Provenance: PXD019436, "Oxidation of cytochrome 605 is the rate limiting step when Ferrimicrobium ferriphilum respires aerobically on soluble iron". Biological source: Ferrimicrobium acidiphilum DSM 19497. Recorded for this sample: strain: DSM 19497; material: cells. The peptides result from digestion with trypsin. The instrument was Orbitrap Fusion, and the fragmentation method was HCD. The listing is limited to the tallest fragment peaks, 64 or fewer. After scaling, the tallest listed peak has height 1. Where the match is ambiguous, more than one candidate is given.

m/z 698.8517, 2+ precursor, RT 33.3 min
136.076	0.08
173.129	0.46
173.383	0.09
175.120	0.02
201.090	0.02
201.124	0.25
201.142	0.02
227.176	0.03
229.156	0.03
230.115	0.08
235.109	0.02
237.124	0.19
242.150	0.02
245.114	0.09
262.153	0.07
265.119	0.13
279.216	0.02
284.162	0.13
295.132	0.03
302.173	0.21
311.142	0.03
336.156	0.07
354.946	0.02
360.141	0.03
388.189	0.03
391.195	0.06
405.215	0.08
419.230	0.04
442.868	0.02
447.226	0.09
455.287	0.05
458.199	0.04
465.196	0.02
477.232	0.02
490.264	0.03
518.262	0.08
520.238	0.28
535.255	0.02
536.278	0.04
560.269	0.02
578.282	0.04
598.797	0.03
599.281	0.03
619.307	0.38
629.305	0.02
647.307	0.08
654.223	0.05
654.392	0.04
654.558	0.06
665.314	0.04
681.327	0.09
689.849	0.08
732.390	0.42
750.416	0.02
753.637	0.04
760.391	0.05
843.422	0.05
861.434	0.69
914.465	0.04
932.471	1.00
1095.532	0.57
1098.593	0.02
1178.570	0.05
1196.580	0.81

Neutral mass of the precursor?
Result 1395.689 Da; calc: (m/z − 1.00728) × 2.

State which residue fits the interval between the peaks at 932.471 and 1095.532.
The gap equals 163.061 and corresponds to tyrosine (Y), which has a residue mass of 163.063.

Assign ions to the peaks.
136.076 [immonium Y]; 173.129 [a2]; 175.120 [y1]; 201.124 [b2]; 235.109 [int(YA)]; 237.124 [int(TY-CO)]; 262.153 [y2]; 265.119 [int(TY)]; 284.162 [b3-H2O]; 302.173 [b3]; 336.156 [int(TYA)]; 391.195 [y3]; 447.226 [b4-H2O]; 477.232 [int(YAEL)]; 518.262 [b5-H2O]; 520.238 [y4]; 536.278 [b5]; 598.797 [y10^2+]; 619.307 [y5]; 647.307 [b6-H2O]; 665.314 [b6]; 689.849 [precursor-H2O^2+]; 732.390 [y6]; 760.391 [b7-H2O]; 843.422 [y7-H2O]; 861.434 [y7]; 914.465 [y8-H2O]; 932.471 [y8]; 1095.532 [y9]; 1178.570 [y10-H2O]; 1196.580 [y10]

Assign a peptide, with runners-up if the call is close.
SITYAELVEESR
Certainty: confident, 99%
Runners-up: -

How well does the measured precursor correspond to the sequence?
The expected m/z is 698.8514, making the error +0.5 ppm.

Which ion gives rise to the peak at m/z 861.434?
m/z 861.434, ion y7, the last 7 residues (ELVEESR), charge 1+.